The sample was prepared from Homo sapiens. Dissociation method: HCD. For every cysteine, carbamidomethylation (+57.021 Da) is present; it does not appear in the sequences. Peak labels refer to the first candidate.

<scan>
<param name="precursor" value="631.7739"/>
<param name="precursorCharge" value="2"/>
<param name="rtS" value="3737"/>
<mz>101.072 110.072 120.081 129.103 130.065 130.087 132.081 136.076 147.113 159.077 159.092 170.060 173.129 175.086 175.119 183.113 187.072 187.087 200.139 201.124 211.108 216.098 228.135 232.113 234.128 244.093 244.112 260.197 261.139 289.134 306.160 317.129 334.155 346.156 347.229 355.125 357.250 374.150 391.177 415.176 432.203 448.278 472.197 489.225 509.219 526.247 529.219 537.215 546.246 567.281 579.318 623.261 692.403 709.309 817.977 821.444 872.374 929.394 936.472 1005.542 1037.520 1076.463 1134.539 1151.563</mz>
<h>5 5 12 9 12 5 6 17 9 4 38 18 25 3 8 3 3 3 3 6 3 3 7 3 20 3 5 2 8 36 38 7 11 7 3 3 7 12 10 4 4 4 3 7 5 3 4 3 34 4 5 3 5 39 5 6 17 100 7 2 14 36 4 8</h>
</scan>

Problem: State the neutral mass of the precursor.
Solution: Subtract 1.00728 from the m/z and multiply the result by 2: 1261.533 Da.

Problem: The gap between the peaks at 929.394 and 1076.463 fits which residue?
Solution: The residue matching the gap of 147.069 is phenylalanine (F), residue mass 147.068.

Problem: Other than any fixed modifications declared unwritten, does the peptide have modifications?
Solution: No reportable modification.

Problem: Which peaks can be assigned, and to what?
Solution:
175.119 y(1) +R
432.203 y(3) +PC
489.225 y(4) +G
546.246 y(5) +G
709.309 y(6) +Y
872.374 y(7) +Y
929.394 y(8) +G
1076.463 y(9) +F
334.155 b(2) +WF
391.177 b(3) +G
415.176 y(3)-NH3
472.197 y(4)-NH3
529.219 y(5)-NH3
306.160 a(2)
623.261 p-NH3++
120.081 Imm-F
136.076 Imm-Y
159.092 Imm-W

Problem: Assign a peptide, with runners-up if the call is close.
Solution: WFGYYGGPCR (prob. 0.99)

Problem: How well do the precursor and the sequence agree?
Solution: The calculated value is m/z 631.7742, and the resulting error is -0.5 ppm.

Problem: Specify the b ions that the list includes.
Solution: b2 and b3.

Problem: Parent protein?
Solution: 4-hydroxy-2-oxoglutarate aldolase, mitochondrial (HOGA1, Q86XE5), residues 294 to 303.

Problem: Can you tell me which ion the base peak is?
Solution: The peak at m/z 929.394 is assigned to y(8), which represents the last 8 residues (GYYGGPCR), charge 1+.